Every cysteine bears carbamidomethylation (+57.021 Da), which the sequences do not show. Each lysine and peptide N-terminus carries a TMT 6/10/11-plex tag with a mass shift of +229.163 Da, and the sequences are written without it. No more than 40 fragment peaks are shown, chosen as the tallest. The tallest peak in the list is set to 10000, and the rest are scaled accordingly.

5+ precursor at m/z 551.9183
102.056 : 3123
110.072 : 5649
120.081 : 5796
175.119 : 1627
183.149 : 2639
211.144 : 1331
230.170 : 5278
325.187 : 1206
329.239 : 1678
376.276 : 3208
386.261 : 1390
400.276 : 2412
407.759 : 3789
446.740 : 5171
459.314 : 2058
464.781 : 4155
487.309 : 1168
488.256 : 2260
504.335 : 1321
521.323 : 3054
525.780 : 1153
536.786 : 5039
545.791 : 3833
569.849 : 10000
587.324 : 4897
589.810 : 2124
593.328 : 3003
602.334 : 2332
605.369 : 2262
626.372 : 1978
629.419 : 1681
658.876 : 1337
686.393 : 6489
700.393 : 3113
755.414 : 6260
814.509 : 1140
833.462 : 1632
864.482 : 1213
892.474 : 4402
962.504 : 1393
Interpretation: VAPEEHPTLLTEAPLNPKANR
Certainty: 99%
Modified residues: only the fixed ones
Calculated monoisotopic mass: 2754.5434 Da
Mass error: +4.2 ppm
Share of listed intensity explained: 70%
Bonds covered: 14 of 20
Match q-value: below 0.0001
Observed mass: 2754.555 Da
Order not fixed by the main ion series: P3-E4, P7-T8, T11-E12, P17-N20
Identified fragments: E immonium 102.06 | H immonium 110.07 | y1 175.12 | int. PL-CO 183.15 | int. PL 211.14 | intact tag 230.17 | int. PLN 325.19 | b1 329.24 | b2 400.28 | y5 2+ 407.76 | b6 2+ 446.74 | y6 2+ 464.78 | y7 2+ 521.32 | b8-H2O 2+ 536.79 | b8 2+ 545.79 | y8 2+ 569.85 | b9-H2O 2+ 593.33 | b9 2+ 602.33 | y9 2+ 605.37 | b4 626.37 | b10 2+ 658.88 | b11-H2O 2+ 700.39 | b5 755.41 | y5 814.51 | a6 864.48 | b6 892.47

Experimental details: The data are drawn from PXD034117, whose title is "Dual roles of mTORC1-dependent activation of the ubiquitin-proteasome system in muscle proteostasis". The sample comes from Mus musculus. Protease: trypsin. The mass spectrometer used for acquisition was Q Exactive HF.